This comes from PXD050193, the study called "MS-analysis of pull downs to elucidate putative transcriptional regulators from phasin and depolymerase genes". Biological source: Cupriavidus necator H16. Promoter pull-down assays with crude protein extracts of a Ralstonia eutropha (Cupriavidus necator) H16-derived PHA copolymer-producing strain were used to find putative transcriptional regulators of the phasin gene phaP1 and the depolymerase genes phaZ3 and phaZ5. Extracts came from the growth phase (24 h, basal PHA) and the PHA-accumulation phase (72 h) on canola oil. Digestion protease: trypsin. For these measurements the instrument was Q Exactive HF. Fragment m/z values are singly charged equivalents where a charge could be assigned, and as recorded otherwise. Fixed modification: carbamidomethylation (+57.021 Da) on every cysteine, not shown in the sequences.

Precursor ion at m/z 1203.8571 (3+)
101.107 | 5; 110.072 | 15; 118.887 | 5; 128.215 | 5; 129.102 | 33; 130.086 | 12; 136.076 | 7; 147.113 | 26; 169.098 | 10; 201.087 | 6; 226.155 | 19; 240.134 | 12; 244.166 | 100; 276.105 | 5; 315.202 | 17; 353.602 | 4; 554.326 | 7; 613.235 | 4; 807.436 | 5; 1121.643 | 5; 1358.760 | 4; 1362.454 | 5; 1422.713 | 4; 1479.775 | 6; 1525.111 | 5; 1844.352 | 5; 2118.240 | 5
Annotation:
* 244.166 = y2
* 129.102 = y1-H2O
* 147.113 = y1
* 226.155 = y2-H2O
* 315.202 = y3
* 110.072 = imm H
* 130.086 = y1-NH3
* 240.134 = PAA internal
* 169.098 = PA internal
* 554.326 = y6
* 136.076 = imm Y
* 1479.775 = y15
* 201.087 = b2
* 1362.454 = b12
* 101.107 = imm K
* 1121.643 = y12
* 613.235 = b5
Candidate: AEM[+15.9949]QHDDSTTDDVTEEFYENDARPAATPAAAPK (good)
Mods: oxidation on M3 | Precursor mass error: +0.3 ppm | Share of listed intensity explained: 86% | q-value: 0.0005 | Residues whose order the peaks leave open: A1-E2, M3-H5, D6-D12, V13-Y18, E19-D21, A22-T27, P28-A30